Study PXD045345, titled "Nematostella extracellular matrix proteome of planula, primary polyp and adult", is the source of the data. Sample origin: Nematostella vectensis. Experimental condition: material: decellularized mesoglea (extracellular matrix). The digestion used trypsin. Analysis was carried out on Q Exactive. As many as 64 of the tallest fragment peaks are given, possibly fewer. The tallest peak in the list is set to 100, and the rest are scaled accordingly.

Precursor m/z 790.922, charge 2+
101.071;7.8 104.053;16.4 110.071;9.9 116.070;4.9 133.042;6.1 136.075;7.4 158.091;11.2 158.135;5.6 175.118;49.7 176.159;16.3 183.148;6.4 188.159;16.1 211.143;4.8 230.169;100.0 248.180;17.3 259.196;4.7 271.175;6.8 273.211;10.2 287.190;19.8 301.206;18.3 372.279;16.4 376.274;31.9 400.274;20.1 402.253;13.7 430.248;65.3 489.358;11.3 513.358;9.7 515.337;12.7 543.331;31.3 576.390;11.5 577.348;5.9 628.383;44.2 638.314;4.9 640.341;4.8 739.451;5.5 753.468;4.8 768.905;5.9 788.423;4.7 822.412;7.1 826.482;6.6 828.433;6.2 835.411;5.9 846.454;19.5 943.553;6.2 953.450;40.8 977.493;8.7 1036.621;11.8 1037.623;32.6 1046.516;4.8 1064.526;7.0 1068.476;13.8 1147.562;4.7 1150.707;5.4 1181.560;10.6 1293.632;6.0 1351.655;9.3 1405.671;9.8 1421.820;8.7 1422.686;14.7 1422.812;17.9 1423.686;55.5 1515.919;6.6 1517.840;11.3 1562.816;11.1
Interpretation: (tmt)-GLLDMSMSTQIR
Confidence: near certain, 99%
Other possibilities: -
Elemental formula: C63[13C]4H118N17[15N]O21S2 | Theoretical neutral mass: 1579.8265 Da | Matched intensity: 44% | Bond coverage: 10 of 11 | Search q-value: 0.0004 | Source protein: Aminopeptidase (NEMVEDRAFT_v1g102784, A7S394) | Residues: 750-761 | Precursor neutral mass: 1579.829 Da | Order not fixed by the main ion series: T9-Q10
Explained peaks: cleaved tag = 230.169; y1 = 175.118; b4 = 628.383; y8 = 953.450; b2 = 400.274; b1 = 287.190; b6 = 846.454; immonium M = 104.053; a2 = 372.279; y9 = 1068.476; y1-17 = 158.091; y10 = 1181.560; b3 = 513.358; b7 = 977.493; immonium Q = 101.071; y7 = 822.412; b8 = 1064.526; y2-17 = 271.175; b10 = 1293.632; b8-18 = 1046.516; b9-18 = 1147.562; a1 = 259.196